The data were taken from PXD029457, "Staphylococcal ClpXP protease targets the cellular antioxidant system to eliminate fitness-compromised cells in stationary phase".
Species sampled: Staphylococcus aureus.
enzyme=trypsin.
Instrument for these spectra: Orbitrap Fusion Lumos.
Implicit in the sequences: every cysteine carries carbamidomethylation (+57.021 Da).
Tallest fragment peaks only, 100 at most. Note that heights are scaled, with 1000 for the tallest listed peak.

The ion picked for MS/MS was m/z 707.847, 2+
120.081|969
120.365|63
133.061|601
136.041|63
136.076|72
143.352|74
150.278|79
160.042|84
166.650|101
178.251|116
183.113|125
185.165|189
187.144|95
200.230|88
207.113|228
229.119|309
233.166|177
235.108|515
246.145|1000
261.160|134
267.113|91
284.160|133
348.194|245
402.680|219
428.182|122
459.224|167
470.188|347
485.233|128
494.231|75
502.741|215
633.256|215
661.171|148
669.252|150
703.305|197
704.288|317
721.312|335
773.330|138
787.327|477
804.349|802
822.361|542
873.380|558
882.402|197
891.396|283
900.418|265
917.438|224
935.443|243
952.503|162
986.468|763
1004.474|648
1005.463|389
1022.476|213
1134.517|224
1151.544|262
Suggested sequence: QDKDYATISFLN
Posterior probability: 0.99
Formula: C63H95N15O22
Calculated monoisotopic mass: 1413.6776 Da
Intensity explained: 61%
Cleavages seen: 6 of 11
Measured neutral mass: 1413.679 Da
Termini: one end was not made by the enzyme
Peak labels:
- y1, 133.061
- y2, 246.145
- b6, 721.312
- b7, 822.361
- b8, 935.443
- b9, 1022.476
- y2-NH3, 229.119
- b4-NH3, 470.188
- b5-NH3, 633.256
- b6-H2O, 703.305
- b6-NH3, 704.288
- b7-H2O, 804.349
- b7-H2O++, 402.680
- b8-H2O, 917.438
- b8-H2O++, 459.224
- b9-H2O, 1004.474
- b9-H2O++, 502.741
- b10-H2O, 1151.544
- internal-YA-CO, 207.113
- internal-FL-CO, 233.166
- internal-YA, 235.108
- internal-FL, 261.160
- imm(F), 120.081
- imm(Y), 136.076